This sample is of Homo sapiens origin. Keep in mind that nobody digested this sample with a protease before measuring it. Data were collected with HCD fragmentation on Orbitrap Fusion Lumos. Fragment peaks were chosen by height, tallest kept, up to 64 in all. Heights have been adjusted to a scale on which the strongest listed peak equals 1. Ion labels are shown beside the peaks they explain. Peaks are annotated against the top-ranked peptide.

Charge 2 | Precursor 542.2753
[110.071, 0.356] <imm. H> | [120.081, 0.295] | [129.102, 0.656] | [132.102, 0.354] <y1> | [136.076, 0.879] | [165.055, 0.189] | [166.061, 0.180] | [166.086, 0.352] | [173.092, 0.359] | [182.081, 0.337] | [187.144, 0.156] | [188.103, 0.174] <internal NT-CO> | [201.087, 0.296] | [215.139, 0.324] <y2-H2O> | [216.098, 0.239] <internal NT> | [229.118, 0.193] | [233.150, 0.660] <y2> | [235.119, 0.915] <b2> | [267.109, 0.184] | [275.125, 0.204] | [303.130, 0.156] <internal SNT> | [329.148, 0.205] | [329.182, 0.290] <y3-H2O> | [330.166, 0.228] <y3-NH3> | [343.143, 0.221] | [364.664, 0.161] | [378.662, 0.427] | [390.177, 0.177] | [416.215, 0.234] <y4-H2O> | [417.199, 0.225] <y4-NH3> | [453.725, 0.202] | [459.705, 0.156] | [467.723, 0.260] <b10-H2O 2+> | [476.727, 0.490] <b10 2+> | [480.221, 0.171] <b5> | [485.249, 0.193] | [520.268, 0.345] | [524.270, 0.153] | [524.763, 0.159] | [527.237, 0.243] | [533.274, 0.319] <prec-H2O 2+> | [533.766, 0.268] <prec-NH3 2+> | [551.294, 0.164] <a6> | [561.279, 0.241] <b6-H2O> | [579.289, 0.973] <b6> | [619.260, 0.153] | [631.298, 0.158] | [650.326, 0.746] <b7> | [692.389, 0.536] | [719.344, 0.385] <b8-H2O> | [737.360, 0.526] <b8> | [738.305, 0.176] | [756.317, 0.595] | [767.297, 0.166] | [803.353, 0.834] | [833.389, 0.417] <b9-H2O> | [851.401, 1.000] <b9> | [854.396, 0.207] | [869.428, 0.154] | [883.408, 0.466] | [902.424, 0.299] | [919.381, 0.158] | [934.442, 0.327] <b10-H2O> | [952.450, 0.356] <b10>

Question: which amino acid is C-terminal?
Leucine or isoleucine (L/I).

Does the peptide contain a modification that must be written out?
None to report.

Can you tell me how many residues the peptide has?
Its length is 11 residues.

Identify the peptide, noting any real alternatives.
PHSTGVASNTI
How sure: confident, 99%
Other contenders: nothing close

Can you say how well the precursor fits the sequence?
Expected m/z 542.2751; deviation +0.4 ppm.

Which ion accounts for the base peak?
m/z 851.401 = b9; the first 9 residues (PHSTGVASN), charge 1+.